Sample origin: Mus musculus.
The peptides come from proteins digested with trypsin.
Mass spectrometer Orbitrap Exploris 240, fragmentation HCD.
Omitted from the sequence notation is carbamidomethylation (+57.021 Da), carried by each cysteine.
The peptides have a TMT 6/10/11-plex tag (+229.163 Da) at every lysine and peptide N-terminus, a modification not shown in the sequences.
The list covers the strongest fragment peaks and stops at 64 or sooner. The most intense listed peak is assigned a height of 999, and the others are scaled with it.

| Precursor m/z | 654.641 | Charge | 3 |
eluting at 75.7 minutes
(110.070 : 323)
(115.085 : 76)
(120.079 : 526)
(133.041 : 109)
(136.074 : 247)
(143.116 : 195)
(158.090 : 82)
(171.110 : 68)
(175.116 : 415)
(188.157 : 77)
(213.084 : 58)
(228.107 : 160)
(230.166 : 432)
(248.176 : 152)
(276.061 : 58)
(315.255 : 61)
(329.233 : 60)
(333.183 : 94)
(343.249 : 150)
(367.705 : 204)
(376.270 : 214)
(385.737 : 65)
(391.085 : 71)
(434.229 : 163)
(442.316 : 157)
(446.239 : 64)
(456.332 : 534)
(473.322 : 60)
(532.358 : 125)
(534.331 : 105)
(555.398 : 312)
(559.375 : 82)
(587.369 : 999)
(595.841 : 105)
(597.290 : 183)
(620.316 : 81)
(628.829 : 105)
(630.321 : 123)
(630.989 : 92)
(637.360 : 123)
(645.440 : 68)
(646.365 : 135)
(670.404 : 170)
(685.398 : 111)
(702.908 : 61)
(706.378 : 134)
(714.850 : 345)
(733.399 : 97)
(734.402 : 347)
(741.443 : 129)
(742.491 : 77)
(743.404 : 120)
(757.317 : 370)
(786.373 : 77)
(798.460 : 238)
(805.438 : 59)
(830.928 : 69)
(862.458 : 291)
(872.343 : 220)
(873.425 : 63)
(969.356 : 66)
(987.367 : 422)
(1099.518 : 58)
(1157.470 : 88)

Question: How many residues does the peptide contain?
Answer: Its length is 15 residues.

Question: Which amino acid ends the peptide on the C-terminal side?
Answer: It is arginine (R).

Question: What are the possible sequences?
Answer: LLMM[Oxidation]AGIDDCYTSAR
Confidence: 99%

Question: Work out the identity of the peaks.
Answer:
ion	m/z
y(1)	175.116
y(3)	333.183
y(4)	434.229
y(5)	597.290
y(6)	757.317
y(7)	872.343
y(8)	987.367
y(10)	1157.470
b(1)	343.249
b(2)	456.332
b(3)	587.369
b(4)	734.402
b(5)	805.438
b(6)	862.458
y(1)-NH3	158.090
y(8)-H2O	969.356
b(4)-CH4SO	670.404
b(5)-CH4SO	741.443
b(6)-CH4SO	798.460
a(1)	315.255
a(3)	559.375
internal GI-CO	143.116
internal GI	171.110
internal DC	276.061
internal DDC	391.085
imm C(cam)	133.041
imm Y	136.074
intact tag	230.166

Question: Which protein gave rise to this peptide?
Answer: Small ribosomal subunit protein uS5 (Rps2, P25444), residues 213 to 227 (other genes whose proteins hold it: 1).

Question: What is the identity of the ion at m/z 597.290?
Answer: m/z: 597.290 | Ion: y(5) | Description: the last 5 residues (YTSAR), charge 1+

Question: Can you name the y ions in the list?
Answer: y1, y3, y4, y5, y6, y7, y8 and y10.